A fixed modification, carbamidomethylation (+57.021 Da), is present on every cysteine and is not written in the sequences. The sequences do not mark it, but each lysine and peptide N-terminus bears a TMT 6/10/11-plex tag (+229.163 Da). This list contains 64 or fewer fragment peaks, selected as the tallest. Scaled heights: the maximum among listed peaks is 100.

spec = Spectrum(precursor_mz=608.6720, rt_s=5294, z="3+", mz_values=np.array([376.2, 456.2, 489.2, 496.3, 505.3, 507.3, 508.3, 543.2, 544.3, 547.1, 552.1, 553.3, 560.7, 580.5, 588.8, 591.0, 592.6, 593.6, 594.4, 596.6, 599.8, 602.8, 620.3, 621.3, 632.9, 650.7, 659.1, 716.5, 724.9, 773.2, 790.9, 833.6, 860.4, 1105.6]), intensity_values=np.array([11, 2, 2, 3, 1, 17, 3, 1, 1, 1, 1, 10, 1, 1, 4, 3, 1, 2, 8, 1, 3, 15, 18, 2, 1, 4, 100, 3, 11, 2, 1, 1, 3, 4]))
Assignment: LLSDSDMNVLMK (0.99)
Modifications: only the fixed ones
Monoisotopic mass: 1822.9938 Da
Precursor error: +0.2 ppm
Explained intensity: 75%
Bonds covered: 6 of 11
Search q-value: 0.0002
Protein: Armadillo repeat-containing protein 8 (Armc8, Q9DBR3)
Organism: Mus musculus
Order not fixed by the main ion series: L1-D6
Peak annotations:
376.2	y1
507.3	y2
620.3	y3
860.4	b6
496.3	b7 2+
1105.6	b8
553.3	b8 2+
659.1	b10 2+
724.9	b11 2+
508.3	y2 13C
621.3	y3 13C

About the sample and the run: The origin of the sample is Mus musculus. Liver proteomes from male and female mice of 58 Collaborative Cross inbred strains were profiled to study genetic and sex regulation of protein abundance and map protein QTLs. Samples were multiplexed in twelve TMT11plex sets with a pooled reference channel, each fractionated before LC-MS/MS. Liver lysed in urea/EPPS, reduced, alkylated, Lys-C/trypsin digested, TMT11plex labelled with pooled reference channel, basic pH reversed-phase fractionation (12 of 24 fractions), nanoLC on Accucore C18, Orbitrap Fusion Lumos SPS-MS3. Sample details: material: liver; strain: Collaborative Cross inbred strains (mixed); mixed: 10 Collaborative Cross mice of both sexes plus pooled reference channel. Proteins were subjected to digestion with trypsin. Mass spectrometer Orbitrap Fusion Lumos, fragmentation CID. Expect fragment mass errors of up to 0.5 m/z.